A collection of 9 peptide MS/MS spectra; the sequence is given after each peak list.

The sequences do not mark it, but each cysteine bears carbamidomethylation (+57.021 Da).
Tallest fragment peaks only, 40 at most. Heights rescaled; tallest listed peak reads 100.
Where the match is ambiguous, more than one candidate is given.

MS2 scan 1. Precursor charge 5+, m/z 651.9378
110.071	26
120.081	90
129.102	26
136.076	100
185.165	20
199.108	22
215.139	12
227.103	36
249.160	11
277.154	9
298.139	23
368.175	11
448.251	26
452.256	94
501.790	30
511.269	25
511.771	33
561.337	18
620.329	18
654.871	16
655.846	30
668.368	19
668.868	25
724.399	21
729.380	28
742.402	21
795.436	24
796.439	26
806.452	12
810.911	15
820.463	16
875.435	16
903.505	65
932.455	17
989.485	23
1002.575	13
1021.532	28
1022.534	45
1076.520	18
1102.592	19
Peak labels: y6+ 806.452, y7+ +P 903.505, y7++ 452.256, y8+ +V 1002.575, y8++ 501.790, b9+ 1102.592, b10++ +H 620.329, b11++ +A 655.846, b12++ +F 729.380, b13++ +Y 810.911, b14++ +E 875.435, b15++ +N 932.455, b16++ +N 989.485, YI-CO internal 249.160, YI internal 277.154, H immonium 110.071, F immonium 120.081, Y immonium 136.076
First choice: SERNEFLLLHAFYENNYIVPDKQIFR
Posterior probability: 0.90
Mods: none
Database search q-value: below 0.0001
From protein: DNA polymerase alpha catalytic subunit (POLA1, P09884)
Order not fixed by the main ion series: S1-L9, Y17-I18, D21-R26

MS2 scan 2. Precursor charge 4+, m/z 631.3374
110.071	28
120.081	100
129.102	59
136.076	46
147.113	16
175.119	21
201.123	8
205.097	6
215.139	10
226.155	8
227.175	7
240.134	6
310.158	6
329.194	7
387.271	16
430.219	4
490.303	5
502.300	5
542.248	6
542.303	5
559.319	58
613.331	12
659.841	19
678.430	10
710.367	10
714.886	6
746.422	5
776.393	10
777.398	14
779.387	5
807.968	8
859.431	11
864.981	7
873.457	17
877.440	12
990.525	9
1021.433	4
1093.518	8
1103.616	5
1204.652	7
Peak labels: y1+ +R 175.119, y3+ +LV 387.271, y4+ +D 502.300, y5+ +G 559.319, y10+ 1093.518, y12++ +PK 659.841, y13++ +T 710.367, b7+ 613.331, b8+ +Y 776.393, b9+ +T 877.440, b10+ +L 990.525, b11+ +L 1103.616, b12+ +T 1204.652, b17++ 873.457, b9-H2O+ 859.431, b9-H2O++ 430.219, TL internal 215.139, PK internal 226.155, LL internal 227.175, F immonium 120.081, Y immonium 136.076
First choice: AGEKGVAYTLLTPKDSNFAGDLVR
Posterior probability: 0.99
Mods: none
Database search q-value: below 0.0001
From protein: ATP-dependent RNA helicase DDX42 (DDX42, Q86XP3)
Order not fixed by the main ion series: A1-A7, P13-K14, D15-N17, F18-A19, L22-V23

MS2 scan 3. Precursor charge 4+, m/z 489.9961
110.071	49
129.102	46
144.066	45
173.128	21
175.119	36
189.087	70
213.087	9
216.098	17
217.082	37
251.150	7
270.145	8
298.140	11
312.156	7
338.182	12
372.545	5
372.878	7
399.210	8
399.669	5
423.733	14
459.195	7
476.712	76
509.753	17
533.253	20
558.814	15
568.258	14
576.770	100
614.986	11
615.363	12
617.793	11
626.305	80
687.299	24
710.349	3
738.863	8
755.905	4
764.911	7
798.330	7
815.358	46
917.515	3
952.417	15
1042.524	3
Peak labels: y1+ +R 175.119, y2+ +Y 338.182, y7++ 423.733, y9++ +GD 509.753, y14++ 710.349, y15++ +G 738.863, H immonium 110.071
First choice: KSQHGAGSSVGDASRPPYR
Posterior probability: 0.90
Mods: none
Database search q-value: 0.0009
From protein: Breakpoint cluster region protein (BCR, P11274)
Order not fixed by the main ion series: K1-H4, A6-V10, G11-D12, A13-P17

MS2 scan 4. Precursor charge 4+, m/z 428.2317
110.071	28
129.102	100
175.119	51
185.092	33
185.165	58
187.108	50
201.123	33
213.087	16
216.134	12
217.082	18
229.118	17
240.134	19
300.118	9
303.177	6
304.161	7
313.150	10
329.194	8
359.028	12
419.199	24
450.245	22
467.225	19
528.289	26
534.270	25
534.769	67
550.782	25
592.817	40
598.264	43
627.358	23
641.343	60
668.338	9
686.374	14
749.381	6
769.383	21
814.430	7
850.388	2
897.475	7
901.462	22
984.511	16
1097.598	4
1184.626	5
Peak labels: y1+ +R 175.119, y5+ 668.338, y6+ +T 769.383, y7+ +K 897.475, y8+ +S 984.511, y9+ +L 1097.598, y10+ +S 1184.626, y10++ 592.817, y11++ +P 641.343, y13++ +TD 749.381, a2+ 185.165, DPS internal 300.118
First choice: VITDPSLSKTDSYKR
Posterior probability: 0.99
Mods: none
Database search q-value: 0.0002
From protein: Dual E2 ubiquitin-conjugating enzyme/E3 ubiquitin-protein ligase BIRC6 (BIRC6, Q9NR09)
Order not fixed by the main ion series: V1-I2, T3-D4, D11-K14

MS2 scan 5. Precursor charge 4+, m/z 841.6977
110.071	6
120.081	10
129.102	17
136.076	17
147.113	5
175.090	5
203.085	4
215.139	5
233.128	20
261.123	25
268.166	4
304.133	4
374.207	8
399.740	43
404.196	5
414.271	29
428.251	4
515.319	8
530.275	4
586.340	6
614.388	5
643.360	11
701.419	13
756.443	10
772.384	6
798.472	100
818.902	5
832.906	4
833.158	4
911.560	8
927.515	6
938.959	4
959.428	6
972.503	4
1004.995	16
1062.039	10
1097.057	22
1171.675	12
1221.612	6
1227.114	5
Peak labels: y1+ +K 147.113, y4+ +PGL 414.271, y5+ +T 515.319, y6+ +V 614.388, y7+ +S 701.419, y8+ +P 798.472, y8++ 399.740, y9+ +L 911.560, y11+ +PY 1171.675, y11++ 586.340, b5+ 530.275, b6+ +I 643.360, b7+ +I 756.443, b9+ +GN 927.515, b11+ +MY 1221.612, b18++ 1004.995, b20++ +LA 1097.057, b22++ +PY 1227.114, y1-H2O+ 129.102, MA-CO internal 175.090, MA internal 203.085, LT internal 215.139, PY-CO internal 233.128, PY internal 261.123, PGL internal 268.166, PYL internal 374.207, KDLA internal 428.251, Y immonium 136.076
First choice: KMAAQIIGNMYSLTDQKDLAPYLPSVTPGLK
Posterior probability: 0.90
Mods: none
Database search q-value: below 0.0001
From protein: Stalled ribosome sensor GCN1 (GCN1, Q92616)
Order not fixed by the main ion series: K1-Q5, G8-N9, M10-Y11, S12-D18, L19-A20, P21-Y22, P28-L30

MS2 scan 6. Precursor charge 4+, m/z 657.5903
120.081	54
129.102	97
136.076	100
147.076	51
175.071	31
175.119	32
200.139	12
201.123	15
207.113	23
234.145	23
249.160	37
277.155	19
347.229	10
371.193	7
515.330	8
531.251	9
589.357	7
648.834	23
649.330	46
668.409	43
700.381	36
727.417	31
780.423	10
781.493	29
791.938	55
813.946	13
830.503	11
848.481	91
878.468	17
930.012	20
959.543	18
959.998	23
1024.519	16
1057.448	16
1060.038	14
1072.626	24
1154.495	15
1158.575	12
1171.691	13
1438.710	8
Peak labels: y2+ +SK 234.145, y3+ +I 347.229, y5+ +EI 589.357, y7+ +LQ 830.503, y8+ +E 959.543, y9+ +I 1072.626, y10+ +V 1171.691, b2+ +SS 175.071, y1-H2O+ 129.102, y6-NH3+ 700.381, a2+ 147.076, ELQ internal 371.193
First choice: SSDGSLSHEEDLAKVIELQEIISK
Posterior probability: 0.90
Mods: none
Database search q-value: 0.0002
From protein: Liprin-alpha-1 (PPFIA1, Q13136)
Order not fixed by the main ion series: D3-K14, L18-Q19, E20-I21, S23-K24

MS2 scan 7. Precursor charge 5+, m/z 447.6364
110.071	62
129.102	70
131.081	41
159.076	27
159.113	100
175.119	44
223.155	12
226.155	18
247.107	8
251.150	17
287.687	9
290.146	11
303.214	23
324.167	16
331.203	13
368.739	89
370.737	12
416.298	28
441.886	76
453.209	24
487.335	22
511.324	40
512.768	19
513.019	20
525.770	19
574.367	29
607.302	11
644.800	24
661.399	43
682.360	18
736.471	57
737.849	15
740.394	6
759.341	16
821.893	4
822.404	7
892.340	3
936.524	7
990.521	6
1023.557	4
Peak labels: y1+ +R 175.119, y2+ +K 303.214, y3+ +L 416.298, y4+ +A 487.335, y5+ +S 574.367, y5++ 287.687, y6+ +S 661.399, y6++ 331.203, y9+ +DDV 990.521, b3+ +SVH 324.167, b13++ 737.849, b15-H2O++ 821.893, a2+ 159.113, H immonium 110.071
First choice: SVHLKEGEQHVDDVSSALKR
Posterior probability: 0.90
Mods: none
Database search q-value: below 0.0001
From protein: Arf-GAP with Rho-GAP domain, ANK repeat and PH domain-containing protein 1 (ARAP1, Q96P48)
Order not fixed by the main ion series: S1-H3, L4-V11

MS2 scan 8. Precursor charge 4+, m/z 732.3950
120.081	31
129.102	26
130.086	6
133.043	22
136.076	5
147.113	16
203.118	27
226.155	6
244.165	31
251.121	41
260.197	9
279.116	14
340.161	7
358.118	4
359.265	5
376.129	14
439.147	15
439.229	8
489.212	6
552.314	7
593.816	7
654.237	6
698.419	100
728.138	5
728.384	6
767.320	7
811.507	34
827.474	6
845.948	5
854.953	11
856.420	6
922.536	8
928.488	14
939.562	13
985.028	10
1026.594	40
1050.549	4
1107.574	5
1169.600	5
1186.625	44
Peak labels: y1+ +K 147.113, y2+ +P 244.165, y7+ 827.474, b8+ 856.420, b16++ 854.953, b17++ +F 928.488, b18++ +L 985.028, b19++ +M 1050.549, b20++ +N 1107.574, y1-H2O+ 129.102, y1-NH3+ 130.086, y2-H2O+ 226.155, b16-H2O++ 845.948, prec-NH3++++ 728.138, NQVP internal 439.229, F immonium 120.081, prec-NH3++++ M+1 728.384
First choice: KGQLNADEISLRPAQSFLMNKNQVPK
Posterior probability: 0.90
Mods: none
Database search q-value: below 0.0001
From protein: Eukaryotic translation initiation factor 4 gamma 2 (EIF4G2, P78344)
Order not fixed by the main ion series: K1-E8, I9-S16, K21-V24

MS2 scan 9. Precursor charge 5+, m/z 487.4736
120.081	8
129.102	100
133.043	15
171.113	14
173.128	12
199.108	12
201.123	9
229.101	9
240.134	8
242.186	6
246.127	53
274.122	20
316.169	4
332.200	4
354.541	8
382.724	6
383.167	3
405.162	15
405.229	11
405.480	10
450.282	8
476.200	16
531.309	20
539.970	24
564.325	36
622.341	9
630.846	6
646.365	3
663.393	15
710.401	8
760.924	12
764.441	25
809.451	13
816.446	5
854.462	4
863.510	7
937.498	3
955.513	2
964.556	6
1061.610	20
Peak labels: y3+ +FRK 450.282, y4+ +N 564.325, y5+ +V 663.393, y5++ 332.200, y6+ +T 764.441, y6++ 382.724, y7+ +V 863.510, y8+ +T 964.556, y9+ +P 1061.610, y9++ 531.309, y9+++ 354.541, y12++ +TEK 710.401, y13++ +T 760.924, y14++ +P 809.451, y14+++ 539.970, b2+ +CL 274.122, b3+ +M 405.162, b4+ +A 476.200, b7+ +LKV 816.446, y1-H2O+ 129.102, y5-NH3+ 646.365, a1+ 133.043, a2+ 246.127, PT-CO internal 171.113, TV-CO internal 173.128, PT internal 199.108, TV internal 201.123, LK internal 242.186, LMA internal 316.169, F immonium 120.081
First choice: CLMALKVPTTEKPTVTVNFRK
Posterior probability: 0.99
Mods: only the fixed ones
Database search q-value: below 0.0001
From protein: Eukaryotic translation initiation factor 4 gamma 1 (EIF4G1, Q04637)
Order not fixed by the main ion series: C1-L2, L5-V7, T10-K12, F19-K21

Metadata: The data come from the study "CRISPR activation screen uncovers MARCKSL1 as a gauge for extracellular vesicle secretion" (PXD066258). Organism: Homo sapiens. Proteins were cut into peptides with trypsin. The method of fragmentation was HCD.